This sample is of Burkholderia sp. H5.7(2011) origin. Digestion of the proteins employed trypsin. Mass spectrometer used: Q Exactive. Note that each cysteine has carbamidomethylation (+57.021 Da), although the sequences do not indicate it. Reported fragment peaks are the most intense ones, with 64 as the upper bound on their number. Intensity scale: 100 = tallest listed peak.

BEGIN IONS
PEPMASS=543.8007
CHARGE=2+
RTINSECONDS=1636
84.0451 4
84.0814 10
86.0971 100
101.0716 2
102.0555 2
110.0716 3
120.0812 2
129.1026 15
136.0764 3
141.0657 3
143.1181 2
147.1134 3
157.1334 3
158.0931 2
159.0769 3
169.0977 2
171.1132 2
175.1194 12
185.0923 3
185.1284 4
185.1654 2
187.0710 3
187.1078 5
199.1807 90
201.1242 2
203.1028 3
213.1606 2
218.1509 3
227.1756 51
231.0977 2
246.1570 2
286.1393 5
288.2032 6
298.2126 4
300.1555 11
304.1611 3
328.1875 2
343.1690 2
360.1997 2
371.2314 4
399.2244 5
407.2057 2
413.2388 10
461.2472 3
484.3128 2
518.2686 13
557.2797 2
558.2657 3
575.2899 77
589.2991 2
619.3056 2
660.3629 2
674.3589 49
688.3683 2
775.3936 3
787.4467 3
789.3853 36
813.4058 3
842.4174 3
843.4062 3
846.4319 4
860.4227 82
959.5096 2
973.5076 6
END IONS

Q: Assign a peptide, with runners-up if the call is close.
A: LLADVGGTNAR
Est. probability: 99%
Other possibilities: none found

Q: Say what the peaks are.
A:
- 86.0971: imm. L/I
- 141.0657: int(GT-H2O)
- 157.1334: int(LA-CO)
- 158.0931: y1-NH3
- 159.0769: int(GT)
- 175.1194: y1
- 185.1284: int(LA)
- 187.0710: int(AD)
- 199.1807: a2
- 227.1756: b2
- 246.1570: y2
- 286.1393: int(ADV)
- 298.2126: b3
- 300.1555: int(LAD)
- 343.1690: y3-NH3
- 360.1997: y3
- 399.2244: int(LADV)
- 413.2388: b4
- 461.2472: y4
- 518.2686: y5
- 557.2797: y6-H2O
- 558.2657: y6-NH3
- 575.2899: y6
- 674.3589: y7
- 789.3853: y8
- 842.4174: y9-H2O
- 860.4227: y9
- 973.5076: y10